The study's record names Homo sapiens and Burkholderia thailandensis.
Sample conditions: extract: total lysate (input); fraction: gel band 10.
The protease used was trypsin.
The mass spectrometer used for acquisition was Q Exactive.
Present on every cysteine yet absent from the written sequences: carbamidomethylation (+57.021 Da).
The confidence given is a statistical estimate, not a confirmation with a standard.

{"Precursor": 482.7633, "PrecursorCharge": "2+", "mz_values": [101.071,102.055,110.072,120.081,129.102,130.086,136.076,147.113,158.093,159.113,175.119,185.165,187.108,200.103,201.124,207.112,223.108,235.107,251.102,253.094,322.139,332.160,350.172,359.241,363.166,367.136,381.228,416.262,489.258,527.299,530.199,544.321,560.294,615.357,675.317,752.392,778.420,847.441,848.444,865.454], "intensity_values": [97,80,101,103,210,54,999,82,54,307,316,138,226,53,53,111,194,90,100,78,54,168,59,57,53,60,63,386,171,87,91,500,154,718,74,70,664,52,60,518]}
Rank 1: VSYAQGALR
Match confidence: almost certain
Modifications: none
Theoretical neutral mass: 963.5138 Da
Matched intensity: 78%
Source protein: 4-hydroxy-tetrahydrodipicolinate reductase (dapB, Q2SZ94)
Location: 238-246
Taxon: Burkholderia thailandensis
Measured neutral mass: 963.512 Da
Peak assignments: y1 +R = 175.119, y3 +AL = 359.241, y4 +G = 416.262, y5 +Q = 544.321, y6 +A = 615.357, y7 +Y = 778.420, y8 +S = 865.454, b2 +VS = 187.108, b3 +Y = 350.172, y1-NH3 = 158.093, y5-NH3 = 527.299, y8-H2O = 847.441, b3-H2O = 332.160, a2 = 159.113, internal AQ = 200.103, internal YA-CO = 207.112, internal SY-CO = 223.108, internal YA = 235.107, internal SY = 251.102, internal SYA = 322.139, internal YAQ = 363.166, imm. Q = 101.071, imm. Y = 136.076